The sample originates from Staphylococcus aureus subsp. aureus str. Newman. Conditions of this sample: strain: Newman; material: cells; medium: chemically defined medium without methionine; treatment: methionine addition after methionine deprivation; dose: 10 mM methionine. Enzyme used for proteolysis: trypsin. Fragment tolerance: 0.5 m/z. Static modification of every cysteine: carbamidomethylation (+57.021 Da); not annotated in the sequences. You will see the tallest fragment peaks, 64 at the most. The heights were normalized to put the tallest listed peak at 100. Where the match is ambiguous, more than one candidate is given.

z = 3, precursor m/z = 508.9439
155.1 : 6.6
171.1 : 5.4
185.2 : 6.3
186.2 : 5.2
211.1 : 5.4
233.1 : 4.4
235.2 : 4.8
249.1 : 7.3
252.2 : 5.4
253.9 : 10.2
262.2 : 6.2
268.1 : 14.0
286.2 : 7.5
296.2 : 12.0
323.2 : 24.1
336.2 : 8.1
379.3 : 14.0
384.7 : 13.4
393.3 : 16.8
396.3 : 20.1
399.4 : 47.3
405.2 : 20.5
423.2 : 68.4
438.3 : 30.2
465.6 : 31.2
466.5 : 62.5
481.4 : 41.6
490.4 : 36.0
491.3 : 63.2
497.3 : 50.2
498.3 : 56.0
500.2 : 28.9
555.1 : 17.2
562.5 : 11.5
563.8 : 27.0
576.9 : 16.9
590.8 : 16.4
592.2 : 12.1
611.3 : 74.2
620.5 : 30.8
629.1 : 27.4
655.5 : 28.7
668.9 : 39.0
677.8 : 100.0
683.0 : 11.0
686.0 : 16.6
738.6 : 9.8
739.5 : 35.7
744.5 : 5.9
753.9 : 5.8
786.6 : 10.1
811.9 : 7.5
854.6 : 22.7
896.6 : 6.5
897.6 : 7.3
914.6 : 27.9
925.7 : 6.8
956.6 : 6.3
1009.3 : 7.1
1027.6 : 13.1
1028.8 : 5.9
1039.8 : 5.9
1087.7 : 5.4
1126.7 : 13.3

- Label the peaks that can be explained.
    155.1 y(1)+ +K(+8)
  399.4 y(3)+ +ML
  498.3 y(4)+ +V
  611.3 y(5)+ +L
  739.5 y(6)+ +Q
  854.6 y(7)+ +D
  925.7 y(8)+ +A
  1039.8 y(9)+ +N
  576.9 y(10)++ +L
  620.5 y(11)++ +S
  677.8 y(12)++ +D
  171.1 b(2)+ +GL
  286.2 b(3)+ +D
  336.2 b(7)++
  786.6 b(8)+ +D
  914.6 b(9)+ +Q
  1027.6 b(10)+ +L
  1126.7 b(11)+ +V
  563.8 b(11)++
  686.0 b(13)++ +ML
  384.7 b(8)-H2O++
  896.6 b(9)-H2O+
  555.1 b(11)-H2O++
  268.1 y(2)+ or b(3)-H2O+
  1028.8 b(10)+ iso1

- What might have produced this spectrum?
  GLDSLNADQLVMLK(+8) [0.99]

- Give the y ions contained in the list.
  y1, y3, y4, y5, y6, y7, y8, y9, y10, y11 and y12.

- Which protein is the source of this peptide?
  Fructose-bisphosphate aldolase class 1 (fda, A6QK93), residues 199 to 212.

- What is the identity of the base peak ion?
  The ion at m/z 677.8 is y(12)++, corresponding to the last 12 residues (DSLNADQLVMLK), charge 2+.

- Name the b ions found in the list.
  b2, b3, b7, b8, b9, b10, b11 and b13.